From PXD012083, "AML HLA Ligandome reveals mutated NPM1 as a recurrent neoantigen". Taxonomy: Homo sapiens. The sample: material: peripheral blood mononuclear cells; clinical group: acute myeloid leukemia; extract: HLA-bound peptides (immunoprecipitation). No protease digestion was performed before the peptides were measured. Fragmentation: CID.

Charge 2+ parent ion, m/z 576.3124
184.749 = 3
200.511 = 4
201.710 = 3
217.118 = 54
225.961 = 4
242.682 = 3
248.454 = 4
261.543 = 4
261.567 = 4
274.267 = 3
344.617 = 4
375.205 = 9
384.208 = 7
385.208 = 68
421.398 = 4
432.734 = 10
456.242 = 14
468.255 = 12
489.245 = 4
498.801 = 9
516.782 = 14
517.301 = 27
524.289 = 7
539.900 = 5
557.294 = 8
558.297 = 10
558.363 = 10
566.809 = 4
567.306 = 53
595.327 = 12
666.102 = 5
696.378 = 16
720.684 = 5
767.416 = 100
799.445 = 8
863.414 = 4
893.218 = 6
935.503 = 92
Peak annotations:
m/z 217.118: y2
m/z 375.205: b9-H2O^2
m/z 384.208: b9^2
m/z 385.208: y4
m/z 432.734: b10^2
m/z 456.242: y5
m/z 468.255: b11^2
m/z 516.782: b12^2
m/z 524.289: b6
m/z 557.294: y6
m/z 567.306: precursor-H2O^2
m/z 595.327: b7
m/z 696.378: b8
m/z 767.416: b9
m/z 935.503: b11
Candidate sequences:
- RGAPAAATAPAPT (99%)
Mods: none
Formula: C49H82N16O16
Monoisotopic mass: 1150.6095 Da
Precursor error: +0.7 ppm
Explained intensity: 78%
Bond coverage: 7 of 12